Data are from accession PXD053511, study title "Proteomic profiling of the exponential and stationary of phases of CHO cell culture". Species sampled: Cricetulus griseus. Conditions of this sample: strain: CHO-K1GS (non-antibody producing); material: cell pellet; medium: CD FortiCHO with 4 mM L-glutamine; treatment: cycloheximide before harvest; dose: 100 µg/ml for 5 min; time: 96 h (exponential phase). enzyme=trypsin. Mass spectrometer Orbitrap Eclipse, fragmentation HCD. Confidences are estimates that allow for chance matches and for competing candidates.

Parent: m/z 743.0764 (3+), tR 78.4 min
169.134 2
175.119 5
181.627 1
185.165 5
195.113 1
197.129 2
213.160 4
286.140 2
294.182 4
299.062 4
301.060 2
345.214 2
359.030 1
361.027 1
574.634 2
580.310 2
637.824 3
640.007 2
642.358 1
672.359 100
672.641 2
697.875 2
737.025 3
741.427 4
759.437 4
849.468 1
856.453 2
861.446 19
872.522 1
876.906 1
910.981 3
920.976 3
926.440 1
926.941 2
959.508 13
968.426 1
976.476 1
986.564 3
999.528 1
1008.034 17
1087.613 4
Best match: VLPPVPTEGLRPDDVPALADR
Match probability: 90%
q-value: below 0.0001; Residues the ladder does not order: V1-L2, P6-E8, G9-D13, P16-D20
Fragment ions: {"175.119": "y1", "185.165": "a2", "213.160": "b2", "294.182": "internal PPV", "640.007": "y18^3", "642.358": "y6", "672.359": "y19^3", "697.875": "y13^2", "741.427": "y7", "856.453": "y8", "861.446": "y16^2", "910.981": "y17^2", "959.508": "y18^2", "999.528": "y19-17^2", "1008.034": "y19^2"}